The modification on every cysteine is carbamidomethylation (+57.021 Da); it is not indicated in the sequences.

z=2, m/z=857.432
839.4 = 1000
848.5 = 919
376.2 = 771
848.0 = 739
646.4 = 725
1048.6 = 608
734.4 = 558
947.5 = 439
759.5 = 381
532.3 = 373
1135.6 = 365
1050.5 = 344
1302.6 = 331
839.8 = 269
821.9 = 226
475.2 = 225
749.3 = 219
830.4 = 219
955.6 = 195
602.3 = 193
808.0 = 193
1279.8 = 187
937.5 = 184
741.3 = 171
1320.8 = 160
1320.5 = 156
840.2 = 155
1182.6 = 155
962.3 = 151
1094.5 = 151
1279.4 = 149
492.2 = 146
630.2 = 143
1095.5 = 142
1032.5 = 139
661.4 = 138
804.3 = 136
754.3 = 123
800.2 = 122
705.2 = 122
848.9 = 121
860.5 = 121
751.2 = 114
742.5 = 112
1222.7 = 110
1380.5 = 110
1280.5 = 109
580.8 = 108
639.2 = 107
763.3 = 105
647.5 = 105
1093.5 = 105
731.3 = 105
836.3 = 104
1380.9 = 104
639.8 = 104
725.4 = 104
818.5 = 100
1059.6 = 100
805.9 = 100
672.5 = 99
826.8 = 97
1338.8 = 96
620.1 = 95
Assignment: VFSTGSSTSTINGVTQK (very high, 99%)
Formula: C72H120N20O28; Calculated mass: 1712.8581 Da; Explained intensity: 50%; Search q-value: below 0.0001; Source protein: Uncharacterized protein (AB1Y20_016058, A0AB34K098); Protein positions: 153-169; Organism: Prymnesium parvum
Identified fragments: {"376.2": "y3 +TQK", "475.2": "y4 +V", "532.3": "y5 +G", "646.4": "y6 +N", "759.5": "y7 +I", "860.5": "y8 +T", "947.5": "y9 +S", "1048.6": "y10 +T", "1135.6": "y11 +S", "1222.7": "y12 +S", "1279.8": "y13 +G", "734.4": "y15++ +ST", "808.0": "y16++ +F", "492.2": "b5", "1182.6": "b12", "1338.8": "b14 +GV", "749.3": "b8-H2O", "836.3": "b9-H2O", "937.5": "b10-H2O", "1050.5": "b11-H2O", "848.5": "precursor-H2O++", "647.5": "y6 13C"}

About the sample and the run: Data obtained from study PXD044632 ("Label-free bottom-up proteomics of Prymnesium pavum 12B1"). Source species: Prymnesium parvum. Recorded for this sample: strain: 12B1; material: lyophilized cell pellet; extract: tryptic peptides (urea/SDS lysate). For digestion, trypsin was used. Instrument: Orbitrap Fusion, CID. Low-resolution MS/MS; allow 0.5 m/z on fragment masses.